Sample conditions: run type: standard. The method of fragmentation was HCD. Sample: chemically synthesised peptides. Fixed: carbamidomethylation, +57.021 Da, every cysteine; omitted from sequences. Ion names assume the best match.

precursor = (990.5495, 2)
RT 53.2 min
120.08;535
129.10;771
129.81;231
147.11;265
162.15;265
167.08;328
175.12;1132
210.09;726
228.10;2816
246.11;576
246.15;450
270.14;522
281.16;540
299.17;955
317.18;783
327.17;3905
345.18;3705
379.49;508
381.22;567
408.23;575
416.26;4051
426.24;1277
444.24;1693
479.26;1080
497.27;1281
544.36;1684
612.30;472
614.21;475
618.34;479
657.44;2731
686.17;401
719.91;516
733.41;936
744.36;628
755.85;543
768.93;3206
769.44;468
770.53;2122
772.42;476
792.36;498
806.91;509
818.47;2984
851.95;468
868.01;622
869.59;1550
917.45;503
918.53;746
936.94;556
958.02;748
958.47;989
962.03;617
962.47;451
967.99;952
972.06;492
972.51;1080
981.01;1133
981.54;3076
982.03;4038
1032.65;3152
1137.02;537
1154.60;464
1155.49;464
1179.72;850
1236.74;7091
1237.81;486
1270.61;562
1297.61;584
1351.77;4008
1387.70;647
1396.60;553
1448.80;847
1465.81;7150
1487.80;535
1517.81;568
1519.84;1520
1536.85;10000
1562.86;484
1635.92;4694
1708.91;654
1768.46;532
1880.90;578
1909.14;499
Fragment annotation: 175.12 y1 +R | 246.15 y2 +A | 416.26 y4 +GL | 544.36 y5 +K | 657.44 y6 +L | 770.53 y7 +I | 869.59 y8 +V | 1032.65 y9 +Y | 1179.72 y10 +F | 1236.74 y11 +G | 1351.77 y12 +D | 1465.81 y13 +N | 733.41 y13^2 | 1536.85 y14 +A | 768.93 y14^2 | 1635.92 y15 +V | 818.47 y15^2 | 868.01 y16^2 +V | 918.53 y17^2 +T | 962.03 y18^2 +S | 246.11 b3 +GST | 345.18 b4 +V | 444.24 b5 +V | 744.36 b8 +AND | 1448.80 y13-NH3 | 1519.84 y14-NH3 | 228.10 b3-H2O | 327.17 b4-H2O | 426.24 b5-H2O | 497.27 b6-H2O | 612.30 b7-NH3 | 317.18 a4 | 981.54 parent-H2O^2 | 982.03 parent-NH3^2 | 120.08 imm(F)
Peptide: GSTVVANDGFYVILKGLAR - almost certain, 99%
Chemical formula: C90H146N24O26; Mass error: +0.2 ppm; Matched intensity: 76%; Bond coverage: 17 of 18; Neutral mass: 1979.084 Da